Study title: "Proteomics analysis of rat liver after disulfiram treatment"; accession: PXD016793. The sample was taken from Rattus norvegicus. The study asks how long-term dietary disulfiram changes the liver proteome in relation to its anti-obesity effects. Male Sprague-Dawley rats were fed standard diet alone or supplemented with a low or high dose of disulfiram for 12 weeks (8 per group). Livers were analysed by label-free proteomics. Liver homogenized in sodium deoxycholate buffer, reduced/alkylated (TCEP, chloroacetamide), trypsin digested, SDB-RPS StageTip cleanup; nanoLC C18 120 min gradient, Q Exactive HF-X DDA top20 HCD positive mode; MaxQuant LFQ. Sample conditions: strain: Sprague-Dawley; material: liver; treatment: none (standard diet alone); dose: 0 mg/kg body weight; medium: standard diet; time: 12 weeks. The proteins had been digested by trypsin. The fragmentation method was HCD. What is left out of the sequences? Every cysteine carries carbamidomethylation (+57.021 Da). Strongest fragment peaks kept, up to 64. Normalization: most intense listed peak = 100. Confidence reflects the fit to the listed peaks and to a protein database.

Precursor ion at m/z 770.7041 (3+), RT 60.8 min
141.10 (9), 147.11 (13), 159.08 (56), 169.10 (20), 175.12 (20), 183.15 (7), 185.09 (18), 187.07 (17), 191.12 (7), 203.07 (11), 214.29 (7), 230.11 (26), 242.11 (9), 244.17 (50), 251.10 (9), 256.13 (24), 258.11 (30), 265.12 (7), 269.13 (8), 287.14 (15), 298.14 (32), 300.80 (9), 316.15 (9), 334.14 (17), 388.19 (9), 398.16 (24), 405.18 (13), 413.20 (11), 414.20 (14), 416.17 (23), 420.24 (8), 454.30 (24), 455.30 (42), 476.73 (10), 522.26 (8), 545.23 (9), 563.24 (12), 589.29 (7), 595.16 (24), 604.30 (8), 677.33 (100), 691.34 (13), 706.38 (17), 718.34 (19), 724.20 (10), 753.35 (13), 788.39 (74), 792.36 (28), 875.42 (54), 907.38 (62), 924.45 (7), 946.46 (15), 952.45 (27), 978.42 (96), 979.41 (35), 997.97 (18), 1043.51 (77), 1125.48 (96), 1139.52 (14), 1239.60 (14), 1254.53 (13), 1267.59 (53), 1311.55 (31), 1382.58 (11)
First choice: DSLPSGPREEAQPASPSSVQDR (high)
Formula: C94H152N30O38
Theoretical neutral mass: 2309.0884 Da
Precursor mass error: +0.9 ppm
Bond coverage: 11 of 21
Measured neutral mass: 2309.090 Da
Residues the ladder does not order: D1-S2, S5-A11, S18-D21
Peak annotations: 175.12 y1; 203.07 b2; 242.11 PSG internal; 256.13 PAS internal; 298.14 b3-H2O; 316.15 b3; 413.20 b4; 522.26 y10++; 604.30 y5; 677.33 y13-H2O++; 691.34 y6; 718.34 b14++; 753.35 b15-NH3++; 788.39 y7; 875.42 y8; 946.46 y9; 997.97 y19++; 1043.51 y10; 1139.52 b11; 1239.60 a12; 1267.59 b12
Looks chimeric with: SAAGEFADDPCSSVK (2+, m/z 770.83): 147.11 y1; 159.08 b2; 230.11 b3; 287.14 b4; 416.17 b5; 420.24 y4; 563.24 b6; 792.36 y7; 907.38 y8; 978.42 y9; 1125.48 y10; 1254.53 y11; 1311.55 y12; 1382.58 y13